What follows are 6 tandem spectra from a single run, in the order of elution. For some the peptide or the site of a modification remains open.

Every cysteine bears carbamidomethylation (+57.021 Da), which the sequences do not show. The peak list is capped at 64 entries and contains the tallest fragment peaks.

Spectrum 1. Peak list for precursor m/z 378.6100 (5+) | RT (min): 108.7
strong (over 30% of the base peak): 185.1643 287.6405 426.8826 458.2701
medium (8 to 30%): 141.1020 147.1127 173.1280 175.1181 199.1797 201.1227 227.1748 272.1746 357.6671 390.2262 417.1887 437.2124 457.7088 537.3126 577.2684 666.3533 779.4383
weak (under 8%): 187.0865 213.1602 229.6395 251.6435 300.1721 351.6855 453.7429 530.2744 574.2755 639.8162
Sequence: unassigned
Observed mass: 1888.014 Da

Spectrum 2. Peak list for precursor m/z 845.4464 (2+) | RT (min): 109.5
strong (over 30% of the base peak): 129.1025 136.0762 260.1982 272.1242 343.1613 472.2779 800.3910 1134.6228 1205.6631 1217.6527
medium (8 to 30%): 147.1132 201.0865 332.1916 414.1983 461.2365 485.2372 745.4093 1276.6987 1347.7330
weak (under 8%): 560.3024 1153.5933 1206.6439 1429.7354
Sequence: AEAAAAAGKEFLVENAK
Est. probability: 0.99
Intensity explained: 53%
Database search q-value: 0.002
Observed mass: 1688.878 Da
Interpreted peaks: y1-H2O at 129.1025, y1 at 147.1132, b2 at 201.0865, b3 at 272.1242, y3 at 332.1916, b4 at 343.1613, b5 at 414.1983, y4 at 461.2365, b6 at 485.2372, y5 at 560.3024, y15++ at 745.4093, y10 at 1134.6228, y11 at 1205.6631, y12 at 1276.6987, y13 at 1347.7330

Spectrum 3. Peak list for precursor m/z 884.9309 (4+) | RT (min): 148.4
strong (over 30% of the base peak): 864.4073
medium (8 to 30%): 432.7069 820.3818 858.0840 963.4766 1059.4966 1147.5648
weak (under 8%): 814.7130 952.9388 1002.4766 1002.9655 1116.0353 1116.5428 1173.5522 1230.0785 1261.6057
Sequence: unidentified
Observed mass: 3535.694 Da

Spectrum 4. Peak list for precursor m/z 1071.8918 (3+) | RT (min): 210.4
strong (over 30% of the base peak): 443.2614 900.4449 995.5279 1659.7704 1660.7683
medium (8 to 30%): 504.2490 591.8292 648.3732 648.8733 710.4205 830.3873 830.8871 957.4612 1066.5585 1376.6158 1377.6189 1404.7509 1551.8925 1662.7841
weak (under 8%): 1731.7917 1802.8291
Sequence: WQITEGLEPGDQVIVGSPAGLAPGMPVAPAQK
Est. probability: 0.60
Observed mass: 3212.654 Da
Interpreted peaks: y4 at 443.2614, y7 at 710.4205, b8 at 957.4612, y10 at 995.5279, y11 at 1066.5585, y15 at 1404.7509

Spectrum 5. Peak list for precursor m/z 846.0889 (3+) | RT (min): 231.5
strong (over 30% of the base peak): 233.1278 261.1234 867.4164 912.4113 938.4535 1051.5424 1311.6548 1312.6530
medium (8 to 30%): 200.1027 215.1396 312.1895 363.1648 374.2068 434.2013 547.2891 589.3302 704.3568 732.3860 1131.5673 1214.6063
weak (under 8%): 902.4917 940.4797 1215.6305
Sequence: unknown
Observed mass: 2535.245 Da

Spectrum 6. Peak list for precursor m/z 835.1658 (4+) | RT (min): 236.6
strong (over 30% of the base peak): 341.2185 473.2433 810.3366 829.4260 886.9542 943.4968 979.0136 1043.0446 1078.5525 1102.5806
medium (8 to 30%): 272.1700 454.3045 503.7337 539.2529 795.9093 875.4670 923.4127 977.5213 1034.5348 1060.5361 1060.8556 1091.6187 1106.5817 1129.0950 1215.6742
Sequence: GTPPDQDWALTAQALDELDLDKELERLER
Est. probability: 0.90
Intensity explained: 48%
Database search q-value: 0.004
Observed mass: 3336.634 Da
Interpreted peaks: y14++ at 886.9542, y15++ at 943.4968, y16++ at 979.0136, y17-NH3++ at 1034.5348, y17++ at 1043.0446, y27+++ at 1060.5361, y18++ at 1078.5525, y19++ at 1129.0950

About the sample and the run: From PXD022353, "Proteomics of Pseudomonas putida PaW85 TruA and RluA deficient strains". The analysed material came from Pseudomonas putida KT2440. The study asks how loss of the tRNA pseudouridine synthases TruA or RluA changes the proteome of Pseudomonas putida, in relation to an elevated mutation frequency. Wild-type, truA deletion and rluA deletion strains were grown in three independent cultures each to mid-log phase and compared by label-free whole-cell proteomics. Recorded for this sample: strain: PaW85 (KT2440 isogenic); material: whole cells; genotype: wild type; medium: M9 glucose + casamino acids; time: mid-log phase. Protein cleavage by trypsin. The instrument was LTQ Orbitrap XL.